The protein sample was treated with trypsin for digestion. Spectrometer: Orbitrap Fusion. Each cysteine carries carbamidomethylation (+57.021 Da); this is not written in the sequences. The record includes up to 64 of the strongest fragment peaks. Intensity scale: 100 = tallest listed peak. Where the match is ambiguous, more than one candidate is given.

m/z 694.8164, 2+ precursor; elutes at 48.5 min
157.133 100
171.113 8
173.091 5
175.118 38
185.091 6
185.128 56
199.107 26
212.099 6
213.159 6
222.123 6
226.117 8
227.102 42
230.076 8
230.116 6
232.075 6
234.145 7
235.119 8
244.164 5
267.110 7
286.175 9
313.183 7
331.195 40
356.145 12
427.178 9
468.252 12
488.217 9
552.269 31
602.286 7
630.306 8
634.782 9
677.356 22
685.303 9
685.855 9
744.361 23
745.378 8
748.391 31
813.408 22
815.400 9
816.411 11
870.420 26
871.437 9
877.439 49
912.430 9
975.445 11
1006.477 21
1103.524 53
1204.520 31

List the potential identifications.
AINDCAFEHPSK (confidence 99%)

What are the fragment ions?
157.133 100 a(2)
171.113 8 ?
173.091 5 ?
175.118 38 ?
185.091 6 ?
185.128 56 b(2)
199.107 26 ?
212.099 6 ?
213.159 6 ?
222.123 6 ?
226.117 8 ?
227.102 42 ?
230.076 8 ?
230.116 6 ?
232.075 6 ?
234.145 7 y(2)
235.119 8 ?
244.164 5 ?
267.110 7 ?
286.175 9 ?
313.183 7 y(3)-H2O
331.195 40 y(3)
356.145 12 ?
427.178 9 ?
468.252 12 y(4)
488.217 9 y(8)++
552.269 31 ?
602.286 7 ?
630.306 8 ?
634.782 9 ?
677.356 22 ?
685.303 9 ?
685.855 9 ?
744.361 23 y(6)
745.378 8 ?
748.391 31 ?
813.408 22 ?
815.400 9 y(7)
816.411 11 ?
870.420 26 ?
871.437 9 ?
877.439 49 ?
912.430 9 ?
975.445 11 y(8)
1006.477 21 ?
1103.524 53 ?
1204.520 31 ?